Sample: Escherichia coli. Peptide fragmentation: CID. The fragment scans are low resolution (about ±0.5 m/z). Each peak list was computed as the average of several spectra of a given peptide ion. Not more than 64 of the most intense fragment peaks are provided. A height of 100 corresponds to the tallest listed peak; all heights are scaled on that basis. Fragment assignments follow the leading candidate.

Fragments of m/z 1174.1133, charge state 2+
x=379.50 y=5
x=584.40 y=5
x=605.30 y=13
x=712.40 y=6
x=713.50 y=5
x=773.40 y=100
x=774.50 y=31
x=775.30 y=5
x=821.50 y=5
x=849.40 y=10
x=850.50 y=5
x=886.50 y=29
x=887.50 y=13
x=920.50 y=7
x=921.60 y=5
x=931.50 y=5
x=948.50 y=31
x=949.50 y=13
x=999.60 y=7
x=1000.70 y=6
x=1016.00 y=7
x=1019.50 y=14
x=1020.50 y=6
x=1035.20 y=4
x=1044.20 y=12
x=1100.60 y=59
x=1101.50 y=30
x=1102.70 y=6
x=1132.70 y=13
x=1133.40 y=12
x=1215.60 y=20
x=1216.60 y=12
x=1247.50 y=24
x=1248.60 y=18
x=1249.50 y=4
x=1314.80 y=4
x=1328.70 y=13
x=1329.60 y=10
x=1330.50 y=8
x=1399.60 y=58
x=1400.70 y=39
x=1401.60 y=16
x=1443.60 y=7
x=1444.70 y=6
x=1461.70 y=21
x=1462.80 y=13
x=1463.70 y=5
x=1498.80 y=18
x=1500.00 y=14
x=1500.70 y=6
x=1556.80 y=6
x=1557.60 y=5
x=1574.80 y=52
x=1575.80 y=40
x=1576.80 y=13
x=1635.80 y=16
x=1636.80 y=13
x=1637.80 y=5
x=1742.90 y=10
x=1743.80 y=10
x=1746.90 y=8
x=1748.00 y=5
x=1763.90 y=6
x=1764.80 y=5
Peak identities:
605.30  y5
773.40  y7
886.50  y8
999.60  y9
1100.60  y10
1215.60  y11
1328.70  y12
1399.60  y13
1498.80  y14
1635.80  y15
1763.90  y16
1016.00  y18++
1044.20  y19++
584.40  b5
712.40  b6
849.40  b7
948.50  b8
1019.50  b9
1132.70  b10
1247.50  b11
1461.70  b13
1574.80  b14
1742.90  b16
1746.90  y16-NH3
1035.20  y19-H2O++
931.50  b8-NH3
1443.60  b13-H2O
1556.80  b14-H2O
821.50  a7
920.50  a8
774.50  y7 iso1
850.50  b7 iso1
887.50  y8 iso1
949.50  b8 iso1
1020.50  b9 iso1
1101.50  y10 iso1
1216.60  y11 iso1
1248.60  b11 iso1
1329.60  y12 iso1
1400.70  y13 iso1
1462.80  b13 iso1
1500.00  y14 iso1
1575.80  b14 iso1
1636.80  y15 iso1
1743.80  b16 iso1
1748.00  y16-NH3 iso1
1764.80  y16 iso1
Assignment: FIGHEQHVALDTLLPAPEFGR
Confidence: 99%
Mods: none
Molecular formula: C108H163N29O30
Theoretical neutral mass: 2346.2121 Da
Explained intensity: 88%
Bonds covered: 13 of 20
Taxon: Escherichia coli